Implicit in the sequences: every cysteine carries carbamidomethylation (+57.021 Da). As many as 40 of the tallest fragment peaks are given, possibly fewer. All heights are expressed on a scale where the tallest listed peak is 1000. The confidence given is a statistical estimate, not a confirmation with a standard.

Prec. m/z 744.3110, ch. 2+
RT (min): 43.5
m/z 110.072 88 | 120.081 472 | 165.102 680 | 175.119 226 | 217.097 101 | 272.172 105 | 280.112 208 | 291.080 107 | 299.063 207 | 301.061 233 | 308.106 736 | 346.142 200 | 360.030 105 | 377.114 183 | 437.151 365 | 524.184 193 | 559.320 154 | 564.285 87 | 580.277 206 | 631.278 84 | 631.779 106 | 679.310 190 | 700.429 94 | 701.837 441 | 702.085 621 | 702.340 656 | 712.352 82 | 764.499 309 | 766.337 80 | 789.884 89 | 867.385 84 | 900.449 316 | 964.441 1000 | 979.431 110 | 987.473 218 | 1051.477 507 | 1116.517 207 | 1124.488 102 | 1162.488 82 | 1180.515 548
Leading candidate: FCESPTSDLEM[Oxidation]R, 99%
Elemental formula: C60H94N16O24S2; Calculated mass: 1486.6068 Da; Cleavages seen: 8 of 11; Precursor neutral mass: 1486.607 Da
Matched peaks:
120.081: imm. F
175.119: y_1
280.112: a_2
308.106: b_2
377.114: CES internal
437.151: b_3
524.184: b_4
564.285: y_4
679.310: y_5
702.340: y_6-CH4SO
766.337: y_6
867.385: y_7
900.449: y_8-CH4SO
964.441: y_8
987.473: y_9-CH4SO
1051.477: y_9
1116.517: y_10-CH4SO
1180.515: y_10

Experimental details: This one is from Homo sapiens. Sample conditions: strain: U2OS; extract: His10-SUMO-2 conjugate purification (denaturing). Digestion: trypsin. For these spectra the fragmentation method was HCD.